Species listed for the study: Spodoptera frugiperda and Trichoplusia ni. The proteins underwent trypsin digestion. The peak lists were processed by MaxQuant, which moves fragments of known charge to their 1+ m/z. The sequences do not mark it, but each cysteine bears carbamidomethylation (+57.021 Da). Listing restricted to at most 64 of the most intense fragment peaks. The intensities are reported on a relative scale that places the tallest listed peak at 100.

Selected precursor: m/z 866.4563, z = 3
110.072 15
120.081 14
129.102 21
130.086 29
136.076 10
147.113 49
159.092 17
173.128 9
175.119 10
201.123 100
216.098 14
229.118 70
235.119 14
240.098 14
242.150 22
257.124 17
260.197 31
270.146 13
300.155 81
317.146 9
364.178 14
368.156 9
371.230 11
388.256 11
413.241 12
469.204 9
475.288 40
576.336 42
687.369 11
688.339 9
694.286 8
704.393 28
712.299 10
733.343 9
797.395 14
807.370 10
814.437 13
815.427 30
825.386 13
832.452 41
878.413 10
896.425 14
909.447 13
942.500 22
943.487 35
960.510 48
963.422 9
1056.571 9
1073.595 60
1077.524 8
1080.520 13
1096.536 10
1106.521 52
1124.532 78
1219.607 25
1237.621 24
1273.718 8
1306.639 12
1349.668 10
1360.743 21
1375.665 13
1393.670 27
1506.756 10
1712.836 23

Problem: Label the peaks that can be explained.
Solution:
110.072,imm H
129.102,y_1-H2O
130.086,y_1-NH3
147.113,y_1
201.123,a_2
216.098,internal QS
229.118,b_2
242.150,internal LQ
257.124,internal QQ
260.197,y_2
300.155,b_3
317.146,internal QTS
371.230,y_3-NH3
388.256,y_3
413.241,b_4
475.288,y_4
576.336,y_5
687.369,y_6-NH3
704.393,y_6
814.437,y_7-H2O
815.427,y_7-NH3
832.452,y_7
909.447,b_9
942.500,y_8-H2O
943.487,y_8-NH3
960.510,y_8
1056.571,y_9-NH3
1073.595,y_9
1096.536,a_11
1106.521,b_11-H2O
1124.532,b_11
1219.607,b_12-H2O
1237.621,b_12
1273.718,y_11
1306.639,b_13-H2O
1360.743,y_12
1393.670,b_14-H2O
1506.756,b_15-H2O

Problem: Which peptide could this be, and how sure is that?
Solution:
- DIALGQSHSNTISSILQQQTSQIK [0.99]

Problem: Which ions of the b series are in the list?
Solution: b2, b3, b4, b9, b11 and b12.

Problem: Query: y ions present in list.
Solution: y1, y2, y3, y4, y5, y6, y7, y8, y9, y11 and y12.